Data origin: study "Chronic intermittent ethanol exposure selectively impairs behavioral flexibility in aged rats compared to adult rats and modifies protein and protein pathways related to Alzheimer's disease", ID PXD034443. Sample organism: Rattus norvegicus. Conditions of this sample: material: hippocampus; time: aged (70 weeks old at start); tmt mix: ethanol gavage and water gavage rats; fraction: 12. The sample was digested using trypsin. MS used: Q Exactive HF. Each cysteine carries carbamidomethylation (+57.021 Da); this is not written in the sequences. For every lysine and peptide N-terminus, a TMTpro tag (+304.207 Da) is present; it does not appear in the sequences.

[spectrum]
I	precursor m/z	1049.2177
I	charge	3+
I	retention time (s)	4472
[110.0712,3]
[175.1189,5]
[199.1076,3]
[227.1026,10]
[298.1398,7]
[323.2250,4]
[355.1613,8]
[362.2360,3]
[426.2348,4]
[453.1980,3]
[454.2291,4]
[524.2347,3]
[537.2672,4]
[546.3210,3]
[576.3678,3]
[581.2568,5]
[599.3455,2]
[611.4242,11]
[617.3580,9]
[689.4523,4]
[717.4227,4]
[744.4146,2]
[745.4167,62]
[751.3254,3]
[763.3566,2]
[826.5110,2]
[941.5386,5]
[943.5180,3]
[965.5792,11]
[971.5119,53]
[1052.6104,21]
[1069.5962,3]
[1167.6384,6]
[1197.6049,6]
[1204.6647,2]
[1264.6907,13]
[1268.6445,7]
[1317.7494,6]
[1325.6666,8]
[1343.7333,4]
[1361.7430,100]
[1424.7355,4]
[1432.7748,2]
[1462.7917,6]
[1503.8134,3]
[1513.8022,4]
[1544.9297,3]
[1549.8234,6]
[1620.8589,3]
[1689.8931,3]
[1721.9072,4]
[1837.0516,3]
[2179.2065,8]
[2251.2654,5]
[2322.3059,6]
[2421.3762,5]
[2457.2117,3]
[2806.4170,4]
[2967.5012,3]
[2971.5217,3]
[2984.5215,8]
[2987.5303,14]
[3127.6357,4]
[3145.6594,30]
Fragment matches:
ion	m/z
y1 +R	175.1189
y5	611.4242
y8 +PQE	965.5792
y9 +S	1052.6104
y10 +D	1167.6384
y11 +P	1264.6907
y12 +P	1361.7430
y13 +T	1462.7917
y14 +S	1549.8234
y15 +A	1620.8589
y16 +T	1721.9072
b1 +G	362.2360
b3 +PS	546.3210
b4 +A	617.3580
b5 +Q	745.4167
b7 +PE	971.5119
b9 +PE	1197.6049
b10 +A	1268.6445
b11 +G	1325.6666
b12 +V	1424.7355
b27	2971.5217
y12-18	1343.7333
b4-18	599.3455
a5	717.4227
a7	943.5180
internal-TP	199.1076
internal-PE	227.1026
internal-PEA	298.1398
internal-QPE	355.1613
internal-PEPE	453.1980
internal-PEAGV	454.2291
internal-PEPEA	524.2347
internal-PEPEAG	581.2568
Candidate sequences:
1. GPSAQPEPEAGVTASTPPDSPQEPLLLR (0.99)
Mods: only the fixed ones; Share of listed intensity explained: 72%; Bonds covered: 19 of 27; Source protein: Transmembrane and ubiquitin-like domain-containing protein 1 (Tmub1, Q53AQ4); Position in protein: 78-105; Residues whose order the peaks leave open: P2-S3, P6-E7, P8-E9, P21-E23, P24-L27